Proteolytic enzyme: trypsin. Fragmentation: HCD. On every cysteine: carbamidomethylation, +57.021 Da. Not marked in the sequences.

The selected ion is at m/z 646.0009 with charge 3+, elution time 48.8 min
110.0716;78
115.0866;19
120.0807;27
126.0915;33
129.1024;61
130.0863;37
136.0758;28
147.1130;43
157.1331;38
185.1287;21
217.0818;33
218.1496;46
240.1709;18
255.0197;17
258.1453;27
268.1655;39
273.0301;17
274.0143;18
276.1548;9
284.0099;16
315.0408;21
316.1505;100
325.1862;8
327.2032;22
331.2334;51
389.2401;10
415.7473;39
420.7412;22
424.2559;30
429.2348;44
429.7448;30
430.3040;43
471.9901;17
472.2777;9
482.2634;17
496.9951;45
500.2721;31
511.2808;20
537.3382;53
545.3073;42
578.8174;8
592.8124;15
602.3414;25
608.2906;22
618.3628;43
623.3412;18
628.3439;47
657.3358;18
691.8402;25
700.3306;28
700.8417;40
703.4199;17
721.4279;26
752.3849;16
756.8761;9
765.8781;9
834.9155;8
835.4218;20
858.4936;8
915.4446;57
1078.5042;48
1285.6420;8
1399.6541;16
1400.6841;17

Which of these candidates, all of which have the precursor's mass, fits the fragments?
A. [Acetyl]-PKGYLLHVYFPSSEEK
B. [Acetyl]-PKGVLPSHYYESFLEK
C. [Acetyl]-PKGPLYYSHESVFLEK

B fits best. Series b and y, matched ions: 5 for A, 24 for B and 8 for C.

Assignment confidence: very strong
Fragment ions: 110.0716 imm. H, 129.1024 y1-H2O+, 915.4446 y7+, 537.3382 b5+, 1078.5042 y8+, 147.1130 y1+, 700.8417 b12++, 268.1655 b2+, 130.0863 y1-NH3+, 217.0818 int(ES), 424.2559 b4+, 429.7448 b8++, 700.3306 y11++, 136.0758 imm. Y, 120.0807 imm. F, 258.1453 y2-H2O+, 721.4279 b7+, 691.8402 b12-H2O++, 608.2906 y9++, 420.7412 b8-H2O++, 511.2808 b9++, 240.1709 a2+, 623.3412 y5+, 657.3358 b11++, 703.4199 b7-H2O+, 1400.6841 b12+, 1399.6541 y11+, 752.3849 y6+, 592.8124 b10++, 389.2401 y3+, 765.8781 b13-NH3++, 276.1548 y2+, 756.8761 y12++, 325.1862 b3+, 834.9155 y14++, 858.4936 b8+